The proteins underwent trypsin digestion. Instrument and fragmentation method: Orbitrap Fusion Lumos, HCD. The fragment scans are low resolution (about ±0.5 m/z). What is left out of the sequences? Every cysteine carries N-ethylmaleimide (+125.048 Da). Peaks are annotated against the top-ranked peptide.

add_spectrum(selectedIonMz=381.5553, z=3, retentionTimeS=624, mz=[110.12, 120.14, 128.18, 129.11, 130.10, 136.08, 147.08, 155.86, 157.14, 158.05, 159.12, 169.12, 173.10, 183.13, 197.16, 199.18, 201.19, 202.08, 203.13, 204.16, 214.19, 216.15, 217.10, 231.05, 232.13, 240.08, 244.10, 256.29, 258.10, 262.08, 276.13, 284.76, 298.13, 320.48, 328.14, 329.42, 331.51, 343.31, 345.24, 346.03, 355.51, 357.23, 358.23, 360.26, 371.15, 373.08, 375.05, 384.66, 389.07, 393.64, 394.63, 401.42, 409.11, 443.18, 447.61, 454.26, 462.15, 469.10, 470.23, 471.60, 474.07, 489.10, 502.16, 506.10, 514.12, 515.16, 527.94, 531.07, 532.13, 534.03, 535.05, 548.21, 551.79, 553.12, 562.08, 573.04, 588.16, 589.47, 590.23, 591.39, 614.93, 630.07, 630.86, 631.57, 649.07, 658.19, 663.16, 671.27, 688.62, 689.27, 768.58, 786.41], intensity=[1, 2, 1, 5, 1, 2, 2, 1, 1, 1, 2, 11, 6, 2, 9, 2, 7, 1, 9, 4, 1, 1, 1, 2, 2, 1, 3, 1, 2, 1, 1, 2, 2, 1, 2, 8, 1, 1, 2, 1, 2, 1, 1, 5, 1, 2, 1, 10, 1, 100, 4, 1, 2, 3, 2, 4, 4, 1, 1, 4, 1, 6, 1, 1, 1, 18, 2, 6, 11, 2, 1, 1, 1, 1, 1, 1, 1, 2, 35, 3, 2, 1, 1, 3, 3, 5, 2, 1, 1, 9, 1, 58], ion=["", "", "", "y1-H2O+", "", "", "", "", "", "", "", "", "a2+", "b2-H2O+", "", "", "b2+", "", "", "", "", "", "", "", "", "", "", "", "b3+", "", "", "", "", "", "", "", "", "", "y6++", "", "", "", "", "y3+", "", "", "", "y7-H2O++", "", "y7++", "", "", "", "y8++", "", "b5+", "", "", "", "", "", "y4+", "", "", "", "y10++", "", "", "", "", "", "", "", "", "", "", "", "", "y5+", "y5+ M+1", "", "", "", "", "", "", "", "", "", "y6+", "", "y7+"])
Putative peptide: ISGVPVTEGRK
Confidence: firm
Mass error: -1.3 ppm
Intensity explained: 62%
Neutral mass: 1141.644 Da
Residues whose order the peaks leave open: G9-K11